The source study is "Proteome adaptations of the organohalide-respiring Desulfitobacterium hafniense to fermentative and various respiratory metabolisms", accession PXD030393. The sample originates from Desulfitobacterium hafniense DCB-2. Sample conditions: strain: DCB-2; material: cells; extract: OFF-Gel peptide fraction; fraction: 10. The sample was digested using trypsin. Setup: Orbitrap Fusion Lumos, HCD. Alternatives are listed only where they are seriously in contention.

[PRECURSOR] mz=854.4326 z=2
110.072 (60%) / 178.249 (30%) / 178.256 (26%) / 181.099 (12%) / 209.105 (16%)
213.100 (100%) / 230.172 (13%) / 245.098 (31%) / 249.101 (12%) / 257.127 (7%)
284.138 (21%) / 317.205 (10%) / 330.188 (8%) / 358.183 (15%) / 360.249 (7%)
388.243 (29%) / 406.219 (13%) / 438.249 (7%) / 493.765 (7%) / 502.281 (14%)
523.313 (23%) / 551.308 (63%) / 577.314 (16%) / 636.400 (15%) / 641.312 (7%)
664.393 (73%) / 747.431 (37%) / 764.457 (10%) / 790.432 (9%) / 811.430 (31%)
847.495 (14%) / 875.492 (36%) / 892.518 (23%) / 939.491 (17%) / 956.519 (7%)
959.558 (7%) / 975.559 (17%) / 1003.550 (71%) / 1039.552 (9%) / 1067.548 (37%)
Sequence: (tmt)-SAYLM(ox)QQPM(ox)LAHG (prob. 99%)
PTMs: a TMT 6/10/11-plex tag on the N-terminus, oxidation on M5 and oxidation on M9
Chemical formula: C71[13C]4H119N18[15N]O22S2
Precursor mass error: +10.7 ppm
Bonds covered: 9 of 12
Protein match: Uncharacterized protein (Dhaf_4204, B8FTW9)
Location: 87-99
Protein's organism: Desulfitobacterium hafniense
Neutral mass: 1706.851 Da
Residues whose order the peaks leave open: P8-L10, H12-G13
Annotated peaks: 213.100 y(2) | 664.393 b(4) | 1003.550 b(7)-CH4SO | 551.308 b(3) | 110.072 imm. H | 747.431 b(5)-CH4SO | 1067.548 b(7) | 875.492 b(6)-CH4SO | 811.430 b(5) | 245.098 internal-PM(ox) | 388.243 b(2) | 523.313 a(3) | 284.138 y(3) | 939.491 b(6) | 209.105 internal-AH | 577.314 y(6)-CH4SO | 358.183 internal-PM(ox)L | 636.400 a(4) | 230.172 intact tag | 317.205 b(1) | 1039.552 a(7) | 360.249 a(2) | 641.312 y(6) | 257.127 internal-QQ